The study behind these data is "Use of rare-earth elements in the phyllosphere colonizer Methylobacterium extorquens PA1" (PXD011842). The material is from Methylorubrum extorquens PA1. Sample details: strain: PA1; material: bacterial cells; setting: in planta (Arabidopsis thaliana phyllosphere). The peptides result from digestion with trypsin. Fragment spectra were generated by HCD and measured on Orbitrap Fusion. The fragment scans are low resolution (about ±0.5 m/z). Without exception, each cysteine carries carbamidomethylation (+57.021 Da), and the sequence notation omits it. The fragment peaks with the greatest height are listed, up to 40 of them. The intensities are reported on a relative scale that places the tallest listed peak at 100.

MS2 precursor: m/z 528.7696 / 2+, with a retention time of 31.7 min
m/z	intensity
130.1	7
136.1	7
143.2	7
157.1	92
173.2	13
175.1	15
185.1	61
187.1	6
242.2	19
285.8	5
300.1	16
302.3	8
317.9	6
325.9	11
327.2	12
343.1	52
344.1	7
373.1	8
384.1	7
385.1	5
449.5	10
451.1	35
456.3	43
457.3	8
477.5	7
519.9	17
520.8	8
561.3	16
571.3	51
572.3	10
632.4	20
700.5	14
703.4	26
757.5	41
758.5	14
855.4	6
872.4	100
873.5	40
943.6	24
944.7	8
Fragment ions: 157.1 is a2 or y1-H2O; 175.1 is y1; 185.1 is b2; 300.1 is b3; 343.1 is y3; 456.3 is y4; 457.3 is y4 isotope; 519.9 is p-H2O++; 571.3 is y5; 572.3 is y5 isotope; 700.5 is y6; 757.5 is y7; 758.5 is y7 isotope; 855.4 is y8-NH3; 872.4 is y8; 873.5 is y8 isotope; 943.6 is y9; 944.7 is y9 isotope
Peptide: LADGEDLPAR
Estimated probability: 99%
Modifications: none; Elemental formula: C44H73N13O17; Precursor mass error: -0.1 ppm; Intensity explained: 71%; Bonds covered: 8 of 9; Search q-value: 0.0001; Protein match: 6-phosphogluconolactonase (pgl, A0AAX3WF88); Position in protein: 215-224; Organism: Methylorubrum extorquens; Neutral mass: 1055.525 Da; Order not fixed by the main ion series: P8-A9